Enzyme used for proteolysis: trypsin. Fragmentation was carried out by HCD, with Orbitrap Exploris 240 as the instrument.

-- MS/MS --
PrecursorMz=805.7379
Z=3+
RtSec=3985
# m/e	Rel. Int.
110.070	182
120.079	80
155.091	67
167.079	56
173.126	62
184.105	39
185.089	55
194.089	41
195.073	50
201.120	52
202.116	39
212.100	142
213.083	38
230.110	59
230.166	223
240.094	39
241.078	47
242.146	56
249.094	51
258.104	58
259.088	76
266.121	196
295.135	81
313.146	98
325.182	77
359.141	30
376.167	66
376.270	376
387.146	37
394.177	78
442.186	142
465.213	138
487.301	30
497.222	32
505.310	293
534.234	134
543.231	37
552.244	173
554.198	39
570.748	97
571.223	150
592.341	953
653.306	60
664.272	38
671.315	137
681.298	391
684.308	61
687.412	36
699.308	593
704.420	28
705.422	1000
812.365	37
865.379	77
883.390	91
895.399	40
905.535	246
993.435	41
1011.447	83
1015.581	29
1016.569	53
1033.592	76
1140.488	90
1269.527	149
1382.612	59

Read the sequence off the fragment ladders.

The precursor at m/z 805.7379, charge 3+, has a neutral mass of 2414.192 Da.

y ladder from the C-terminus, baseline water + proton = 19.018:
y1 376.270: +357.252 = K(+229.16)
y2 505.310: +129.040 = E
y3 592.341: +87.031 = S
y4 705.422: +113.081 = L/I
y6 905.535: +200.113 = a gap that may be L/I + S, or T + V (this step gives no order)
y7 1033.592: +128.057 = Q
Gap from the last y ion to MH+: 1381.61 = residues not identified by this step

With a proton (1.007) as the starting point, the b ladder from the N-terminus reads:
b2 266.121: +265.114 = a gap that may be H + Q (this step gives no order)
b3 394.177: +128.056 = Q
b4 465.213: +71.036 = A
b5 552.244: +87.031 = S
b6 699.308: +147.064 = F
b8 883.390: +184.082 = a gap that may be P + S (this step gives no order)
b9 1011.447: +128.057 = Q
b10 1140.488: +129.041 = E
b11 1269.527: +129.039 = E
b12 1382.612: +113.085 = L/I

What the steps support is <265.114>QASF<184.082>QEELQ<200.113>LSEK[TMT6plex]; they leave the rest open. L = Leu or Ile.

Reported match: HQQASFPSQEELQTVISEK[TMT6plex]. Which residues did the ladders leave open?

265.114 = HQ (calculated 265.117)
184.082 = PS (calculated 184.085)
200.113 = TV (calculated 200.116)
Total: 2414.228 Da calculated, 2414.192 Da from the precursor.

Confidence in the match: high
Peak labels: 705.422 [y(4)], 592.341 [y(3)], 699.308 [b(6)], 681.298 [b(6)-H2O], 376.270 [y(1)], 505.310 [y(2)], 905.535 [y(6)], 230.166 [tag ion], 266.121 [b(2)], 110.070 [Imm-H], 552.244 [b(5)], 571.223 [int(PSQEE)], 1269.527 [b(11)], 442.186 [int(PSQE)], 212.100 [int(QT-H2O)], 465.213 [b(4)], 671.315 [a(6)], 534.234 [b(5)-H2O], 313.146 [int(PSQ)], 570.748 [b(10)++], 883.390 [b(8)], 1140.488 [b(10)], 1011.447 [b(9)], 295.135 [int(PSQ-H2O)], 120.079 [Imm-F], 394.177 [b(3)], 865.379 [b(8)-H2O], 259.088 [int(EE)], 1033.592 [y(7)], 376.167 [b(3)-H2O], 173.126 [int(TV-CO)], 684.308 [int(PSQEEL)], 1382.612 [b(12)], 230.110 [int(QT)], 258.104 [int(QE)], 167.079 [int(PS-H2O)], 242.146 [int(LQ)], 185.089 [int(PS)], 1016.569 [y(7)-NH3], 201.120 [int(TV)], 249.094 [b(2)-NH3], 241.078 [int(EE-H2O)], 993.435 [b(9)-H2O], 240.094 [int(QE-H2O)], 202.116 [int(QT-CO)], 387.146 [int(QEE)], 687.412 [y(4)-H2O], 497.222 [b(9)-H2O++], 487.301 [y(2)-H2O], 1015.581 [y(7)-H2O]